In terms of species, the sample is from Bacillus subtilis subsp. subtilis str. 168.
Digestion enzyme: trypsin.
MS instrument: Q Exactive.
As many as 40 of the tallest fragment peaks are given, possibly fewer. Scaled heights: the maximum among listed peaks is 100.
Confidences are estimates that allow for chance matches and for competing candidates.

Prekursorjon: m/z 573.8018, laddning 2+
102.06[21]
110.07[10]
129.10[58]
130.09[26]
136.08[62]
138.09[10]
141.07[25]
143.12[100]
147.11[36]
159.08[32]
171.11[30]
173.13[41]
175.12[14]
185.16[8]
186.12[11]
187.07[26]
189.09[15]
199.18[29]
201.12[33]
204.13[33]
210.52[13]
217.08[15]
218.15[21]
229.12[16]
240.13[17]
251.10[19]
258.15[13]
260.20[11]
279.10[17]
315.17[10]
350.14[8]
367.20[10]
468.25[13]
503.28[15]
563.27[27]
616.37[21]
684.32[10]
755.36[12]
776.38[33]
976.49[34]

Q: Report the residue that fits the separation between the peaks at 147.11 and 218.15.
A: The residue mass of alanine (A) is 71.04, which matches the gap of 71.04.

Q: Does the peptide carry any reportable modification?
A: No, nothing to report.

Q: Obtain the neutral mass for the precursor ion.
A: Result 1145.589 Da; calc: (m/z − 1.00728) × 2.

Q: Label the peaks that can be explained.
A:
147.11	y1 +K
218.15	y2 +A
563.27	y5 +TDE
776.38	y7 +NV
976.49	y9 +SL
171.11	b2 +GI
258.15	b3 +S
129.10	y1-H2O
130.09	y1-NH3
201.12	y2-NH3
240.13	b3-H2O
468.25	b5-NH3
143.12	a2
189.09	int(TD-CO)
217.08	int(TD)
102.06	immonium E

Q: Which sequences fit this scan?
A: GISLNVTDEAK, 99%

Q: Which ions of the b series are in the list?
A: b2 and b3.

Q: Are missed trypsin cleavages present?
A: Missed sites: 0.